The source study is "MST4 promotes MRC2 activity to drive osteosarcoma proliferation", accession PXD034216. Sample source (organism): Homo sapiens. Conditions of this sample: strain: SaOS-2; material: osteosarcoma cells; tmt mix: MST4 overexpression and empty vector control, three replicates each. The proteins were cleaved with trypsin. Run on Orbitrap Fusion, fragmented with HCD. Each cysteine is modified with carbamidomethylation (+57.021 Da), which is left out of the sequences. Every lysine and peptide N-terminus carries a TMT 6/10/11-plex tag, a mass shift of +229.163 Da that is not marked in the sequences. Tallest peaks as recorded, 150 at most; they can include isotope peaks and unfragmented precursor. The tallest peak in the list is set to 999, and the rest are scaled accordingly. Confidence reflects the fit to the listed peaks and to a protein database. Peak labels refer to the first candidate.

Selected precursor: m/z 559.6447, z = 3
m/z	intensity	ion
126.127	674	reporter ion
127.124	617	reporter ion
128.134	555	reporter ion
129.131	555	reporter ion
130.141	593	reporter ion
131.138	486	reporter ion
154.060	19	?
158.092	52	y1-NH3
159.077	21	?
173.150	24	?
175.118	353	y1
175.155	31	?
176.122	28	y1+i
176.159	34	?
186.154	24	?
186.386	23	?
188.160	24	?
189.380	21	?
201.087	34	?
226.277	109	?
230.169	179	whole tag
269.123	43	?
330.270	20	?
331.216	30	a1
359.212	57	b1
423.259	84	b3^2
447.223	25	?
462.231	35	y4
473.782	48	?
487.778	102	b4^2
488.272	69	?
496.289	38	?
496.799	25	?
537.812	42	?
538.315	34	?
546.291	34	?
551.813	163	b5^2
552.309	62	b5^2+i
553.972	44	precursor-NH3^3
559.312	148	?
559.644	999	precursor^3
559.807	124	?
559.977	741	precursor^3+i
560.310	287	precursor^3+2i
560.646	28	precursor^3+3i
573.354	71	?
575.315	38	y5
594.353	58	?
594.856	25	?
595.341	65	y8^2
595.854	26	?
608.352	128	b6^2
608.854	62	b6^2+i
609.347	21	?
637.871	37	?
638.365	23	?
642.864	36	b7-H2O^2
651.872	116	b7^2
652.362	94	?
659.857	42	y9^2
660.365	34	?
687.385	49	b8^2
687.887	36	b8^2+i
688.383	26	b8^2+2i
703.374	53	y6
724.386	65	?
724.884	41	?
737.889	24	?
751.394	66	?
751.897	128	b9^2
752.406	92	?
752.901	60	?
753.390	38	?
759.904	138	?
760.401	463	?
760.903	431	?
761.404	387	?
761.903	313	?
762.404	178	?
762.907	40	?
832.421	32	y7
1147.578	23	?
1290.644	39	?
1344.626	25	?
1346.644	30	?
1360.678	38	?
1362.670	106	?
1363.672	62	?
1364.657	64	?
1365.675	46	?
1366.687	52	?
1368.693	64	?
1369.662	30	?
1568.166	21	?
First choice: EEKEQLSAER (prob. 0.99)
Modifications: only the fixed ones
Elemental formula: C65[13C]8H123N17[15N]2O25
Error: -1.4 ppm
Matched intensity: 63%
Bonds covered: 9 of 9
Protein match: Structural maintenance of chromosomes protein 3 (SMC3, Q9UQE7)
Residues: 286-295
Organism: Homo sapiens
Observed mass: 1675.912 Da
Residues the ladder does not order: none